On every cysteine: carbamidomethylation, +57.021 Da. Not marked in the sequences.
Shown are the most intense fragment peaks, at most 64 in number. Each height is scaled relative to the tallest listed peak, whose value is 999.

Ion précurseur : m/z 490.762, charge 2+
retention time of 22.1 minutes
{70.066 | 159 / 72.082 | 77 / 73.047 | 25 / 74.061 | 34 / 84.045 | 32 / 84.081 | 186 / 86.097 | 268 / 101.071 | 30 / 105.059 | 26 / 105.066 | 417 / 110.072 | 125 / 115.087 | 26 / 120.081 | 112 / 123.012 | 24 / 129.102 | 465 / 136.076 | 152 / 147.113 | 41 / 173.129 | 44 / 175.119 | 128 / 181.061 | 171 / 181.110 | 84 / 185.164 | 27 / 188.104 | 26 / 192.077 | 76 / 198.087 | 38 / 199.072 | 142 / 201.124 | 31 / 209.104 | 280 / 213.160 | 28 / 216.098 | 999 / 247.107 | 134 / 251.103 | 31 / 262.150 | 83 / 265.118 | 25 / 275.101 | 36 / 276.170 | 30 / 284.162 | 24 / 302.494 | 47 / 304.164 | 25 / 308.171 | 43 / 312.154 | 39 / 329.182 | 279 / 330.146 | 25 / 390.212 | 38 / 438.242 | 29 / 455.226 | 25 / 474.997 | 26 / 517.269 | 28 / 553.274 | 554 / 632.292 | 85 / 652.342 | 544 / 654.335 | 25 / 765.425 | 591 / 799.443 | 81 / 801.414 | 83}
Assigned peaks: 175.119: y1 +R, 262.150: y2 +S, 390.212: y3 +Q, 553.274: y4 +Y, 652.342: y5 +V, 765.425: y6 +L, 216.098: b2 +SQ, 329.182: b3 +L, 438.242: y7-H2O 2+, 198.087: b2-H2O, 199.072: b2-NH3, 312.154: b3-NH3, 188.104: a2, 185.164: LV-CO internal, 213.160: LV internal, 72.082: imm. V, 84.045: imm. Q-NH3, 86.097: imm. L/I, 101.071: imm. Q, 136.076: imm. Y
Sequence: SQLVYQSR 99%
Molecular formula: C42H69N13O14
Share of listed intensity explained: 57%
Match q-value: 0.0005
Taxon: Homo sapiens
Neutral mass: 979.509 Da

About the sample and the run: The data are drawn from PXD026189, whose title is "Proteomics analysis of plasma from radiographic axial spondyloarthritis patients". The sample analysed here came from Homo sapiens. The digestion used trypsin. The instrument in this experiment was Q Exactive HF.